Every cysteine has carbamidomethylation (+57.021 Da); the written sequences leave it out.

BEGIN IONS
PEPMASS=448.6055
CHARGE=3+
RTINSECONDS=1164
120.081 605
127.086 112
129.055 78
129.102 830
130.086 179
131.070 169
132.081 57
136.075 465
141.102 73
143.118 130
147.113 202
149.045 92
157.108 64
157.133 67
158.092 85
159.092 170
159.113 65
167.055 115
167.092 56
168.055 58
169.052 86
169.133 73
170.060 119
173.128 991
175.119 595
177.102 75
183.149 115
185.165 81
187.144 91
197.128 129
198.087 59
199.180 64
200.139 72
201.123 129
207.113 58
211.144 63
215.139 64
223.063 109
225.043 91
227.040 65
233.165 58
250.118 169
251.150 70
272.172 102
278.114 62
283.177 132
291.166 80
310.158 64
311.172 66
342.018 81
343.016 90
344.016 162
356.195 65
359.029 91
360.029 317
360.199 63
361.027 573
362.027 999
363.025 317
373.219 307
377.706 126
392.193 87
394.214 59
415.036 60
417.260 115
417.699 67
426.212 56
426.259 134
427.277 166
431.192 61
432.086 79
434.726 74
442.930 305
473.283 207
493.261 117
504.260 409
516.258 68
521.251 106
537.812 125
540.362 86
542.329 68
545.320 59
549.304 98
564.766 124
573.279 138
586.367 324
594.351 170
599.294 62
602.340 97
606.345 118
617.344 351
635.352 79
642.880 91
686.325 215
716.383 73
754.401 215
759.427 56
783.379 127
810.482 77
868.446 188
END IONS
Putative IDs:
1. RLFQGNALLRR [99%]
Calculated mass: 1342.7946 Da
Mass error: +0.1 ppm
Explained intensity: 17%
Bond coverage: 8 of 10
Species: Drosophila melanogaster
Neutral mass: 1342.795 Da
Fragment ions: [(120.08, "immonium F"), (127.09, "b_2-NH3 2+"), (157.11, "y_1-H2O"), (158.09, "y_1-NH3"), (175.12, "y_1"), (394.21, "b_7 2+"), (417.26, "b_3"), (427.28, "y_3-NH3"), (442.93, "p-NH3 3+"), (537.81, "y_9 2+"), (540.36, "y_4-NH3"), (545.32, "b_4"), (594.35, "y_10 2+"), (602.34, "b_5"), (716.38, "b_6")]
Likely interfering peptide: SLNYNHLMPTR (3+, m/z 449.23): b_2 201.12, y_3 373.22, y_4 504.26, y_5 617.34, y_6 754.40, y_7 868.45

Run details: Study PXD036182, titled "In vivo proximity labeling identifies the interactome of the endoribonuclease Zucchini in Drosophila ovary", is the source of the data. Organism: Drosophila melanogaster. Recorded for this sample: material: ovary; genotype: transgenic Zucchini-TurboID; treatment: bait: Zucchini-TurboID; extract: streptavidin-enriched biotinylated peptides. The digestion used trypsin. Instrument = Orbitrap Eclipse; fragmentation = HCD.